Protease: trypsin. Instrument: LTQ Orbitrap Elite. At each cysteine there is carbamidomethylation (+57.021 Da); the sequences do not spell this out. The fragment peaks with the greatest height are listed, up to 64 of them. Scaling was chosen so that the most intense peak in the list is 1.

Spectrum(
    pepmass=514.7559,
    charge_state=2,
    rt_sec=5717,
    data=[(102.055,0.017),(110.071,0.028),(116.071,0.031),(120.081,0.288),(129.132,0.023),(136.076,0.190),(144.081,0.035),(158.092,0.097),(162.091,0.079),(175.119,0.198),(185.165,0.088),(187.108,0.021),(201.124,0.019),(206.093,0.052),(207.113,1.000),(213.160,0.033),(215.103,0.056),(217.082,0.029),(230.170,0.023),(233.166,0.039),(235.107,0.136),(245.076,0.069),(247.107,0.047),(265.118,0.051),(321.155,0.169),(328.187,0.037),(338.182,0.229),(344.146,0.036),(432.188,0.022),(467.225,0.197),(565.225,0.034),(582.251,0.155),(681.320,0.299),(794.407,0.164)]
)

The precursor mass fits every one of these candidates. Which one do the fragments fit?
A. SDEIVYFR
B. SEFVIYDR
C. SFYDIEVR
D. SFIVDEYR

Option D. Matched b and y fragment ions: 1 for A, 2 for B, 3 for C and 7 for D.

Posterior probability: 99%
Annotation:
175.119	y(1)
338.182	y(2)
467.225	y(3)
582.251	y(4)
681.320	y(5)
794.407	y(6)
235.107	b(2)
158.092	y(1)-NH3
321.155	y(2)-NH3
565.225	y(4)-NH3
207.113	a(2)
185.165	int(IV-CO)
187.108	int(VD-CO)
213.160	int(IV)
215.103	int(VD)
217.082	int(DE-CO)
245.076	int(DE)
328.187	int(IVD)
344.146	int(VDE)
102.055	imm(E)
120.081	imm(F)
136.076	imm(Y)